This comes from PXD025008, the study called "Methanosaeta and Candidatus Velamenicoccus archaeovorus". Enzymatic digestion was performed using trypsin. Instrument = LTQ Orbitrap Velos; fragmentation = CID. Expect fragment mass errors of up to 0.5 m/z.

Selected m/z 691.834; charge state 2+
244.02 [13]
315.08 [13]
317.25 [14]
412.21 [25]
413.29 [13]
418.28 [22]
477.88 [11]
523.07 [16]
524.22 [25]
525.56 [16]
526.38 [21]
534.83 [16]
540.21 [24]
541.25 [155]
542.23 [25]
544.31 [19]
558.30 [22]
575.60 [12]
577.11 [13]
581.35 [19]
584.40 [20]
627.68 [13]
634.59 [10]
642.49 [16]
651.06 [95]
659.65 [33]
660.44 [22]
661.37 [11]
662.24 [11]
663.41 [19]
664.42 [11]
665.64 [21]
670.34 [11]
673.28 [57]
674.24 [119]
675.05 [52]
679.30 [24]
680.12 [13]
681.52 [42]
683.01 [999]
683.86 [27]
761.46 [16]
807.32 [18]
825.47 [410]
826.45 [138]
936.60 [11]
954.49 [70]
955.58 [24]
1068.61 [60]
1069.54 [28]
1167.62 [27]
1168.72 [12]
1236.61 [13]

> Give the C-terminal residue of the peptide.
Lysine [K].

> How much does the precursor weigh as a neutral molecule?
A neutral mass of 1381.653 Da follows from (m/z − 1.00728) × 2.

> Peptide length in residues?
Its length is 12 residues.

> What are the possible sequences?
QSVNEPM(+15.99)YTGLK
Confidence: near certain, 99%
Next best: n/a

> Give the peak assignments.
{"y3": 317.25, "b4-NH3": 412.21, "y4": 418.28, "b5-H2O": 540.21, "b5-NH3": 541.25, "b5-NH3 13C": 542.23, "b5": 558.30, "y5": 581.35, "p-H2O^2": 683.01, "y7": 825.47, "y7 13C": 826.45, "y8": 954.49, "y8 13C": 955.58, "y9": 1068.61, "y9 13C": 1069.54, "y10": 1167.62, "y10 13C": 1168.72}

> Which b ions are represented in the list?
b5.

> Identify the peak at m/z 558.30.
The identity of the m/z 558.30 peak is b5: the first 5 residues (QSVNE), charge 1+.

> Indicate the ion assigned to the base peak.
For m/z 683.01, the assignment is p-H2O^2: the whole peptide after loss of water.

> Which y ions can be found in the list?
y3, y4, y5, y7, y8, y9 and y10.